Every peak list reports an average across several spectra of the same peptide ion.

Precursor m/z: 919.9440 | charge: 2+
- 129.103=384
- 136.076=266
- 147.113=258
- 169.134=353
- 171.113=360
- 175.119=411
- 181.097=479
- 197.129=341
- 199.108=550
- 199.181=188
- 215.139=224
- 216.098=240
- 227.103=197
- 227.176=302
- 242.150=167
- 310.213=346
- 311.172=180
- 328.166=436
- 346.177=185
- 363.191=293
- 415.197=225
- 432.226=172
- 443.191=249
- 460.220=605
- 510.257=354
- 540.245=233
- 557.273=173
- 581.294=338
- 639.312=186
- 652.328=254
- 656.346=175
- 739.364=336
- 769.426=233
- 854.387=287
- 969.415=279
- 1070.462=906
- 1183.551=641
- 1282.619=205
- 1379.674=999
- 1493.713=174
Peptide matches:
1) PTFNPVITDDSAAFSEK 0.99
Assignments: y13 1379.67 | y10 1070.46 | y11 1183.55 | b4 460.22 | b2 199.11 | b2-H2O 181.10 | b3-H2O 328.17 | y1-H2O 129.10 | a2 171.11 | y4 510.26 | internal-PV-CO 169.13 | internal-PVI 310.21 | internal-PV 197.13 | y5 581.29 | y7 739.36 | y3 363.19 | y8 854.39 | y9 969.42 | y1 147.11 | y6 652.33 | b4-NH3 443.19 | b5-NH3 540.25 | b7 769.43 | internal-IT 215.14 | y12 1282.62 | b6-NH3 639.31 | b3 346.18 | internal-NPV 311.17 | b6 656.35 | y14 1493.71 | b5 557.27 | a4 432.23

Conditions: Taxonomy: Escherichia coli. The spectra were recorded with HCD fragmentation.